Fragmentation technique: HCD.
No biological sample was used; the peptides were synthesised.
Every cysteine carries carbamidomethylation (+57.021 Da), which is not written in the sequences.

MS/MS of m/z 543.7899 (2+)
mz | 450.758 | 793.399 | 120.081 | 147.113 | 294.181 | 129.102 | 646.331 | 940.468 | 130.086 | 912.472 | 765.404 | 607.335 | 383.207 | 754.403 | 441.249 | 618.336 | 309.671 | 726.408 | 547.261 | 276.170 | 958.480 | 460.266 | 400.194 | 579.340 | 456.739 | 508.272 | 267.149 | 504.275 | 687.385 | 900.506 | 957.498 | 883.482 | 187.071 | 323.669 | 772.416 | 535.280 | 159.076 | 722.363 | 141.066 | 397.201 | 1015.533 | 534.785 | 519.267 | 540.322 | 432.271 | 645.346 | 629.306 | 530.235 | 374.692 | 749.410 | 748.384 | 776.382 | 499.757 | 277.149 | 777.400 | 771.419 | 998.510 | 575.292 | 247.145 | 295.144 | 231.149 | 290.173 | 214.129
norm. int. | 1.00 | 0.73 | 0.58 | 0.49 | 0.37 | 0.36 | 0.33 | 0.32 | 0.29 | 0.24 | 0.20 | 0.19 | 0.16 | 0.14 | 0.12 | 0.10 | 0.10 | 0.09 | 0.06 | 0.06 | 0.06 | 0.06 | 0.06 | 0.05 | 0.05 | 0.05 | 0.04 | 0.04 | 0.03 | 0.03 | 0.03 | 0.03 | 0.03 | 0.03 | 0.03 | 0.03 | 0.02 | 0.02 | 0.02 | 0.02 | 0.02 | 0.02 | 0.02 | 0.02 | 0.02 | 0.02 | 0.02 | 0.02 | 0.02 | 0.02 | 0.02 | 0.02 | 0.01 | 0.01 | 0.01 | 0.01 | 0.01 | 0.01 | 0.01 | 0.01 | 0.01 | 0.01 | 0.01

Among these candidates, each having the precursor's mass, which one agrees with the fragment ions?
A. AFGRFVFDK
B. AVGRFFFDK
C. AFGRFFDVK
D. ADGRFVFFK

D = ADGRFVFFK. The number of matched b and y ions is 4 for A, 4 for B, 4 for C and 17 for D.

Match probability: 99%
Peak annotations:
120.08 → Imm-F
129.10 → y1-H2O
130.09 → y1-NH3
147.11 → y1
159.08 → a2
187.07 → b2
214.13 → internal-GR
247.15 → internal-FV
267.15 → internal-FF-CO
276.17 → y2-H2O
294.18 → y2
295.14 → internal-FF
323.67 → b6²⁺
397.20 → b7²⁺
400.19 → b4
441.25 → y3
450.76 → y7²⁺
460.27 → internal-GRFV
499.76 → y8-NH3²⁺
508.27 → y8²⁺
519.27 → a5
530.24 → b5-NH3
534.79 → p-H2O²⁺
535.28 → p-NH3²⁺
540.32 → y4
547.26 → b5
618.34 → a6
629.31 → b6-NH3
646.33 → b6
687.39 → y5
765.40 → a7
793.40 → b7
883.48 → y7-NH3
900.51 → y7
912.47 → a8
940.47 → b8
998.51 → y8-NH3
1015.53 → y8